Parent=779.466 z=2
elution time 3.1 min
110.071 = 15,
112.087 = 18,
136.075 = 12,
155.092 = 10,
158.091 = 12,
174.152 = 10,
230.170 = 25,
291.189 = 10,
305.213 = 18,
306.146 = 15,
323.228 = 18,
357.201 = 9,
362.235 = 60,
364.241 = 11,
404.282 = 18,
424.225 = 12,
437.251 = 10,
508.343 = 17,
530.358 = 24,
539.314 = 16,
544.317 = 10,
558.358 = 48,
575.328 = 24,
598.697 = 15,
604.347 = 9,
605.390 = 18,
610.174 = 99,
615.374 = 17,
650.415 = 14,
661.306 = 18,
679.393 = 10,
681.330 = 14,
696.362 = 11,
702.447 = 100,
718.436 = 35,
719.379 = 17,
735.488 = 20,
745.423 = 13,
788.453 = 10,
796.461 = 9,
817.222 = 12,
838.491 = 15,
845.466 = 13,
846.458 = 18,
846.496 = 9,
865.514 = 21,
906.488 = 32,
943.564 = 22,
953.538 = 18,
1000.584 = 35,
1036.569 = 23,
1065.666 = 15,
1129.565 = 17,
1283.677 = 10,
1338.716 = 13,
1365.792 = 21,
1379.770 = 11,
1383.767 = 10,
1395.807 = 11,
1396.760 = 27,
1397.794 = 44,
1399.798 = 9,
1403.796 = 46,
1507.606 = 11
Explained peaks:
305.213 → whole tag
362.235 → b1
508.343 → y2
530.358 → a3
558.358 → b3
605.390 → y3
615.374 → b4
702.447 → y4
846.496 → y6
943.564 → y7
953.538 → b8
1000.584 → y8
Likeliest peptide: (tmtpro)-GPVGPSGPPGK(tmtpro)
Probability correct: 99%
Not ruled out: none
PTMs: a TMTpro tag on the N-terminus and a TMTpro tag on K11
Molecular formula: C58[13C]14H118N14[15N]4O19
Share of listed intensity explained: 29%
From protein: Collagen alpha-1(III) chain (COL3A1, P02461)
Taxon: Homo sapiens

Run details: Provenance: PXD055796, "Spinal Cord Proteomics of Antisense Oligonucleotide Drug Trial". The sample was sourced from Homo sapiens. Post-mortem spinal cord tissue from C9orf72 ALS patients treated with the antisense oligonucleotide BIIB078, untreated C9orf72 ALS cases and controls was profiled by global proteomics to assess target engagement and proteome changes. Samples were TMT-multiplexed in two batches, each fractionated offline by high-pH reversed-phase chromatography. Conditions of this sample: run type: fraction series; material: spinal cord tissue; extract: high-pH reversed-phase peptide fraction; fraction: 05. Protease for the digest: trypsin. MS/MS on Orbitrap Astral, fragmentation by HCD.